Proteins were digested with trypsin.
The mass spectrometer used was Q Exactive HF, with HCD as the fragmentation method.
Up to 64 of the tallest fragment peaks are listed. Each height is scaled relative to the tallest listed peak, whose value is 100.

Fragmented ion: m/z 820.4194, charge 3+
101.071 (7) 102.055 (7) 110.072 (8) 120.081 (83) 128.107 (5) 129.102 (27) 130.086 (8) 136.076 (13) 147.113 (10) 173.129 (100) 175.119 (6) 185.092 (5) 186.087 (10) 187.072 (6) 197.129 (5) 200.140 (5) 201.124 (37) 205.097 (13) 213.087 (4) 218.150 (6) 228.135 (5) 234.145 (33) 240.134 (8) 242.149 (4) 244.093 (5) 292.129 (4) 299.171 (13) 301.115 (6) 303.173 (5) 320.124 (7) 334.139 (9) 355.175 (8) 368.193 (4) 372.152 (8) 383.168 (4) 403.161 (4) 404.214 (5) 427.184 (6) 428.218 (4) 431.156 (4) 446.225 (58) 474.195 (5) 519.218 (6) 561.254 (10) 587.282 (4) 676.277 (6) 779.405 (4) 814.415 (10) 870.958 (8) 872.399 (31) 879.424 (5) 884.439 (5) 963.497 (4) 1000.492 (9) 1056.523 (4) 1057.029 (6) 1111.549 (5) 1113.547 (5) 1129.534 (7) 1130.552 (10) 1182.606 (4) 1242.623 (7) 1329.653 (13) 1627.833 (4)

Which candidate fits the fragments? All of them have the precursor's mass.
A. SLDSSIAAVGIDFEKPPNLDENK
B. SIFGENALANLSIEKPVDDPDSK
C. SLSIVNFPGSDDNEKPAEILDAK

Candidate B, SIFGENALANLSIEKPVDDPDSK. Matched ions (b and y): 2 for A, 17 for B and 3 for C.

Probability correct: 0.99
Fragment matches:
173.129,a2
120.081,imm. F
446.225,y4
201.124,b2
234.145,y2
872.399,y8
129.102,y1-H2O
205.097,FG internal
1329.653,y12
299.171,NAL internal
147.113,y1
561.254,y5
186.087,NA internal
814.415,y15 2+
334.139,FGE internal
1000.492,y9
870.958,y16 2+
130.086,y1-NH3
372.152,GENA internal
1129.534,y10
102.055,imm. E
1242.623,y11
1057.029,y20 2+ iso1
301.115,GEN internal
676.277,y6
187.072,GE internal
427.184,PVDD internal
200.140,NL-CO internal
244.093,EN internal
197.129,PV internal
185.092,DP-CO internal
1113.547,b21 2+
228.135,NL internal
213.087,DP internal
1056.523,y20 2+
963.497,y18 2+
428.218,y4-H2O
1627.833,y15